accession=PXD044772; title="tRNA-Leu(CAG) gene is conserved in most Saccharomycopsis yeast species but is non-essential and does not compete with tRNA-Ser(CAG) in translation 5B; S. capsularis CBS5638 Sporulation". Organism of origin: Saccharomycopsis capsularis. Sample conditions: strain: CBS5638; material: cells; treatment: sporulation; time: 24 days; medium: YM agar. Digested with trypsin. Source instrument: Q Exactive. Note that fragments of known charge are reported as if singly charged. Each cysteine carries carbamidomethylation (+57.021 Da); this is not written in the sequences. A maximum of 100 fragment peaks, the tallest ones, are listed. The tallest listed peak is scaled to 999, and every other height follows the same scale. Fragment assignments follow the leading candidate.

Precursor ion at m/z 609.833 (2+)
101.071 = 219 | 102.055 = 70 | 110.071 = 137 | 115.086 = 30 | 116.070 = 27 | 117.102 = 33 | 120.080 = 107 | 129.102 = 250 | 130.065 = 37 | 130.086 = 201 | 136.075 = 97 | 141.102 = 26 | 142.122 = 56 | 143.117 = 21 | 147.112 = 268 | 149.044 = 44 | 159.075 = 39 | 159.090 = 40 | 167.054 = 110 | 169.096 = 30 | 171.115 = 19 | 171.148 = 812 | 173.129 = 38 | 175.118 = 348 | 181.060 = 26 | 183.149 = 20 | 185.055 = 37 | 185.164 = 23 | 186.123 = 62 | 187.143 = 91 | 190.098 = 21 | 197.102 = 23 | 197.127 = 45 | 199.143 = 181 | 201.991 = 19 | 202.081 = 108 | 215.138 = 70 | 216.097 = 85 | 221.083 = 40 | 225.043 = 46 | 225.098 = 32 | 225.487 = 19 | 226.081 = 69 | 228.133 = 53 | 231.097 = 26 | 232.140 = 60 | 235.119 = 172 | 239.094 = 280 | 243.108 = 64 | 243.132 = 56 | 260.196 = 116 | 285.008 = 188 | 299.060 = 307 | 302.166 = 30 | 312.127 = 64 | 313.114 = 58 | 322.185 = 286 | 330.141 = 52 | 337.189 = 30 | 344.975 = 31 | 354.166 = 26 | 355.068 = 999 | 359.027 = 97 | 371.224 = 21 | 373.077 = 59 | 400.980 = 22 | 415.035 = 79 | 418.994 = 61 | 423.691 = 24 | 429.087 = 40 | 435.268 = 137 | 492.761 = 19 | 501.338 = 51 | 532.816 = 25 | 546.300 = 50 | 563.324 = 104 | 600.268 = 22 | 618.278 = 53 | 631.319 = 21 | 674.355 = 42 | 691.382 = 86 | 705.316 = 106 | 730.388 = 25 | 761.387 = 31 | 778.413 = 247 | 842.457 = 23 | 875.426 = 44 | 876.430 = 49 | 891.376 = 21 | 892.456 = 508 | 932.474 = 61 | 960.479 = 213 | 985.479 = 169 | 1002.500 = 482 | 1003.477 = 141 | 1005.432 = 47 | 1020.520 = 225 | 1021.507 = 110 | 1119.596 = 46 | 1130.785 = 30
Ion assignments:
ion	m/z
y1	175.118
y2	322.185
y3	435.268
y4	563.324
y5	691.382
y6	778.413
y7	892.456
y8	1020.520
y9	1119.596
b2	199.143
y4-NH3	546.300
y5-NH3	674.355
y6-NH3	761.387
y7-NH3	875.426
y8-H2O	1002.500
y8-NH3	1003.477
a2	171.148
int QNS-H2O	312.127
int QNS	330.141
Imm-Q	101.071
Imm-F	120.080
y7-NH3 isotope	876.430
Ranking:
* VVQNSQQIFR (99%)
PTMs: none; Chemical formula: C53H87N17O16; Theoretical neutral mass: 1217.6517 Da; Share of listed intensity explained: 40%; Backbone bonds with an ion: 9 of 9; Protein: DNA-directed RNA polymerase subunit (I7AW10); Precursor neutral mass: 1217.651 Da